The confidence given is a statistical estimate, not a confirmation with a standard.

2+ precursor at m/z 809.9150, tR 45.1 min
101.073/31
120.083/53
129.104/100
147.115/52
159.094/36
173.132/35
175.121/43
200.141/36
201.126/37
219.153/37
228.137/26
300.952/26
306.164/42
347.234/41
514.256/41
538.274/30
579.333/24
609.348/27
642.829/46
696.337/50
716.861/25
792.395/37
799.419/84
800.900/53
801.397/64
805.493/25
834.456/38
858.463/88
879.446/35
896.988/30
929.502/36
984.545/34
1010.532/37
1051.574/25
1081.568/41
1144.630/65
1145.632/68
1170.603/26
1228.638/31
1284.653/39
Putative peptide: NVHYIATNNAQQVF
Confidence: 0.30
Close rivals: n/a
Observed mass: 1617.815 Da
Peak identities: b7+ at 799.42, prec-NH3++ at 801.40, immonium F at 120.08, prec-H2O++ at 800.90, b9++ at 514.26

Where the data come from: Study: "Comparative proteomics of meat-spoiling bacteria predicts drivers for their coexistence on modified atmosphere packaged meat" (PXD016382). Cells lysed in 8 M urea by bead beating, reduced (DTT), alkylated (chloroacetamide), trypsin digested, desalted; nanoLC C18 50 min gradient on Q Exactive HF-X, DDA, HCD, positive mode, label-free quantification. Digestion of the proteins employed trypsin. These are HCD spectra acquired on Q Exactive HF-X.